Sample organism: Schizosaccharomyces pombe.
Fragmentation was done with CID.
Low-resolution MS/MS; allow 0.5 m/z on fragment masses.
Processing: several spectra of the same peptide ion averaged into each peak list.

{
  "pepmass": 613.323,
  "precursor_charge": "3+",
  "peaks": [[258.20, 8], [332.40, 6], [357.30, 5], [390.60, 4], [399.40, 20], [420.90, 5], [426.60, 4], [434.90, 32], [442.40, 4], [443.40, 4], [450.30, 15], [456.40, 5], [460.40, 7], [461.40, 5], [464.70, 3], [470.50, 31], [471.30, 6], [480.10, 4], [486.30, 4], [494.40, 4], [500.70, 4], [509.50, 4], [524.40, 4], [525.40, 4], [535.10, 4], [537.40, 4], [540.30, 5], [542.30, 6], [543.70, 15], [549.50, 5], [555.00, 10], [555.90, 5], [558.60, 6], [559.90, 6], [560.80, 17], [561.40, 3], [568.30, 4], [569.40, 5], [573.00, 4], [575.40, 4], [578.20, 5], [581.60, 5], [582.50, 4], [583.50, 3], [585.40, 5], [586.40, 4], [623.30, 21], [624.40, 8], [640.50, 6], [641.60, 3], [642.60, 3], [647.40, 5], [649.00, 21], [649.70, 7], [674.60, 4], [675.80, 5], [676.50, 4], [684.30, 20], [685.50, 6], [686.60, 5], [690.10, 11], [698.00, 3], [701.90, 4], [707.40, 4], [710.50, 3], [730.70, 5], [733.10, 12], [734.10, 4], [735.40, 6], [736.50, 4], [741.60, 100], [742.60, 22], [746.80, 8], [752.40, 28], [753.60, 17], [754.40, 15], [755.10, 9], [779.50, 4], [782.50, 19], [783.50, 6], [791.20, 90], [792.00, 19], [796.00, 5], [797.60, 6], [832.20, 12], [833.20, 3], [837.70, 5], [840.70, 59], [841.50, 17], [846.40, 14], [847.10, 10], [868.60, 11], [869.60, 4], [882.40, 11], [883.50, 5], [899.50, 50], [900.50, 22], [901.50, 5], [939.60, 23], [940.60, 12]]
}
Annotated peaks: 741.60 -> y_13(2+) | 791.20 -> y_14(2+) | 840.70 -> y_15(2+) | 899.50 -> y_7 | 434.90 -> b_9(2+) | 470.50 -> b_10(2+) | 752.40 -> y_6 | 939.60 -> b_10 | 900.50 -> y_7 isotope | 649.00 -> y_11(2+) | 623.30 -> y_5 | 399.40 -> b_8(2+) | 684.30 -> y_12(2+) | 560.80 -> y_15(3+) | 753.60 -> y_6 isotope | 450.30 -> y_7(2+) | 543.70 -> b_11(2+) | 846.40 -> b_16(2+) | 940.60 -> b_10 isotope | 690.10 -> b_13(2+) | 868.60 -> b_9 | 882.40 -> y_7-NH3 | 797.60 -> b_8 | 542.30 -> b_6 | 357.30 -> b_4 | 883.50 -> y_7-NH3 isotope | 869.60 -> b_9 isotope
Rank 1: SAVVNAVRAAFEYQGQK
Probability correct: 0.99
Modifications: none; Monoisotopic mass: 1836.9482 Da; Explained intensity: 60%; Cleavages seen: 12 of 16; Residues whose order the peaks leave open: S1-A2, V7-R8, Q14-Q16